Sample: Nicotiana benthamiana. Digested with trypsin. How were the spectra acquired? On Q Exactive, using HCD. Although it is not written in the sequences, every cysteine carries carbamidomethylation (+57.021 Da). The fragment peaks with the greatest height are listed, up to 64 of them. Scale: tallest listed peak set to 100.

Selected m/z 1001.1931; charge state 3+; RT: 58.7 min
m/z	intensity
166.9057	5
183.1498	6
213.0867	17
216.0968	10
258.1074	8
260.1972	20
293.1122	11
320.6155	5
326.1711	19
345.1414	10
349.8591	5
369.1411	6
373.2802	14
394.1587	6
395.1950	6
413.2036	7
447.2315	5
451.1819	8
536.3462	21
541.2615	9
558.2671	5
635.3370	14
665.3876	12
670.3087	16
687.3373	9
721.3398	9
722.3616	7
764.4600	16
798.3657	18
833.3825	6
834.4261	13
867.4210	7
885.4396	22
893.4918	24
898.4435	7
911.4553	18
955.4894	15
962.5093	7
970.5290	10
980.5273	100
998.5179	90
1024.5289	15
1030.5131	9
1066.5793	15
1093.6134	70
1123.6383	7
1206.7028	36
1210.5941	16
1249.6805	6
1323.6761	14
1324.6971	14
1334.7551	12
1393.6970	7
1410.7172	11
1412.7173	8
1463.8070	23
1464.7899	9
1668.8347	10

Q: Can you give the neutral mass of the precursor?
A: Neutral mass: 3000.557 Da; formula: (m/z − 1.00728) × 3.

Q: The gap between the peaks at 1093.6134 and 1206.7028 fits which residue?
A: Subtraction gives 113.0894, which matches the residue mass of leucine or isoleucine (L/I) (113.0841).

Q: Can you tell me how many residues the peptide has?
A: 25 amino acid residues.

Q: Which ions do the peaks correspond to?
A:
213.0867  PD internal
216.0968  SQ internal
258.1074  QE internal
260.1972  y2
293.1122  YE internal
326.1711  LPD internal
345.1414  SQE internal
373.2802  y3
394.1587  YET internal
413.2036  PDLS internal
536.3462  y4
541.2615  PDLSQ internal
635.3370  b5
665.3876  y5
670.3087  PDLSQE internal
722.3616  b6
764.4600  y6
834.4261  b14^2+
867.4210  b7-H2O
885.4396  b7
893.4918  y7
898.4435  b15^2+
962.5093  y8-H2O
970.5290  a8
980.5273  y8
998.5179  b8
1093.6134  y9
1206.7028  y10
1210.5941  b10
1323.6761  b11
1334.7551  y11
1393.6970  b12-NH3
1410.7172  b12
1463.8070  y12

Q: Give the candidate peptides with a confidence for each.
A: KYETLSYLPDLSQEQLLSEVEYLLK (confidence 99%)

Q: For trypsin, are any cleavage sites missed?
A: The count is 1, after K1.

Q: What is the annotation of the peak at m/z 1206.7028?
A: m/z 1206.7028 is assigned as y10, that is, the last 10 residues (LLSEVEYLLK), charge 1+.